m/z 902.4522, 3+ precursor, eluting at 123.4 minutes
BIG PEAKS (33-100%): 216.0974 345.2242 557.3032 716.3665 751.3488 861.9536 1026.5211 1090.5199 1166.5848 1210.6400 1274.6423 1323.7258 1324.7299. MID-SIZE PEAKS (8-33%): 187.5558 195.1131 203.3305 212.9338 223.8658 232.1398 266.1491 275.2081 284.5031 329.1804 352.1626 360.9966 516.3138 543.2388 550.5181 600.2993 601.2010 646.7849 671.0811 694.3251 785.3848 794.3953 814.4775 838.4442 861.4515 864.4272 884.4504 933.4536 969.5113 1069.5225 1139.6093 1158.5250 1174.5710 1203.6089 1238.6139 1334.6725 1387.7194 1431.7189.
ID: VFSSPPGAYANGVALALDASAWNDRR
Est. probability: 0.60
Runners-up: something else, probability 0.40
Explained peaks: 1090.5199 (y9) | 1274.6423 (y11) | 1387.7194 (y12) | 1203.6089 (y10) | 1431.7189 (b15)

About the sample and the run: This sample is of Chlorobaculum tepidum TLS origin. Recorded for this sample: material: whole cell lysate; time: 20 hours post incubation. The sample was digested using trypsin. The method of fragmentation was HCD.